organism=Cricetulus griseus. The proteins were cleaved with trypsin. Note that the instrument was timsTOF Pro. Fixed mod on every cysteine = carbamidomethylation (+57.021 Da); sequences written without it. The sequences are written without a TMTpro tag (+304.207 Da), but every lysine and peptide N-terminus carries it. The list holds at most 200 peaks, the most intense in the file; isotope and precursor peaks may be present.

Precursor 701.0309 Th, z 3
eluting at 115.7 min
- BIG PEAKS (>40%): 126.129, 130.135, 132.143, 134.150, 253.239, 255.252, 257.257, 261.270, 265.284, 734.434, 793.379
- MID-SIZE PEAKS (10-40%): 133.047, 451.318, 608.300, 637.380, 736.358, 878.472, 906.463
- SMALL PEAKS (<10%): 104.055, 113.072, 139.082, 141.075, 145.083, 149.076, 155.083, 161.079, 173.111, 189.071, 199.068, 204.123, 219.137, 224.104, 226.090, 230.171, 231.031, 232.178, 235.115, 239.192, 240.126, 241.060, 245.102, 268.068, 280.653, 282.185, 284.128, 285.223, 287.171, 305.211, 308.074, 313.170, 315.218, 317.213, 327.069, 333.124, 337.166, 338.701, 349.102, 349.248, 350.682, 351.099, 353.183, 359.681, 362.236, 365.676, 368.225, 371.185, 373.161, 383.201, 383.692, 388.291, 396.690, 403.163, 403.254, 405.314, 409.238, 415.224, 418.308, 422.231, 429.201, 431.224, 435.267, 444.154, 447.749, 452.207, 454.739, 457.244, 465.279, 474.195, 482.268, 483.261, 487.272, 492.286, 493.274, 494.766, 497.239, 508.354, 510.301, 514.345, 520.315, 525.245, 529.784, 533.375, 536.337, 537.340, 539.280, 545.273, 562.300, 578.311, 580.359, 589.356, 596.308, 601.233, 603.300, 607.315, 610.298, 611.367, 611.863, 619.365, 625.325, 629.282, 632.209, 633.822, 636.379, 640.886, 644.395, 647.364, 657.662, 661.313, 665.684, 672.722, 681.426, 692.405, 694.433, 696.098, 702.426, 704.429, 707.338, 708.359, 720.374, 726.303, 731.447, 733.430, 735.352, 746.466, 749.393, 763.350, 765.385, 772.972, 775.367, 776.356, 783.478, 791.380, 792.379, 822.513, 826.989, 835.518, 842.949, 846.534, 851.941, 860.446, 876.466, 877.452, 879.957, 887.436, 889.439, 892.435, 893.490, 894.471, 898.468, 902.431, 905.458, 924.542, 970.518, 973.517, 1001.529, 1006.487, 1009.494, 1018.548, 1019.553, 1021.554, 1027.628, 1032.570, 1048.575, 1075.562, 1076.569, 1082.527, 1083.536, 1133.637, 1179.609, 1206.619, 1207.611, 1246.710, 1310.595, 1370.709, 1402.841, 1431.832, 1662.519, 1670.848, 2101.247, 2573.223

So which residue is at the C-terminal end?
K = lysine.

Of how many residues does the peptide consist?
Residues: 14.

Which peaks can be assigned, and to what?
| m/z | ion |
|---|---|
| 451.318 | y1 +K |
| 580.359 | y2 +E |
| 637.380 | y3 +G |
| 734.434 | y4 +P |
| 894.471 | y5 +C |
| 1082.527 | y7 +GM |
| 362.236 | b1 +G |
| 493.274 | b2 +M |
| 608.300 | b3 +D |
| 736.358 | b4 +Q |
| 793.379 | b5 +G |
| 906.463 | b6 +L |
| 1019.553 | b7 +L |
| 1076.569 | b8 +G |
| 1207.611 | b9 +M |
| 619.365 | y3-H2O |
| 775.367 | b5-H2O |
| 776.356 | b5-NH3 |
| 889.439 | b6-NH3 |
| 1001.529 | b7-H2O |
| 465.279 | a2 |
| 708.359 | a4 |
| 765.385 | a5 |
| 878.472 | a6 |
| 1048.575 | a8 |
| 1179.609 | a9 |
| 444.154 | internal CPGE |
| 305.211 | cleaved tag |
| 126.129 | tag reporter |
| 130.135 | tag reporter |
| 132.143 | tag reporter |
| 134.150 | tag reporter |

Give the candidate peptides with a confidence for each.
GMDQGLLGMCPGEK
Est. probability: 99%
Other contenders: none close

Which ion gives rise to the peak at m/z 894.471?
m/z 894.471: y5, the last 5 residues (CPGEK), charge 1+.

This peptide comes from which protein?
peptidylprolyl isomerase (Fkbp10, G3HLV1), residues 212 to 225 (other genes whose proteins hold it: 1).

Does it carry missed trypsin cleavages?
No, none.

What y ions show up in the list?
y1, y2, y3, y4, y5 and y7.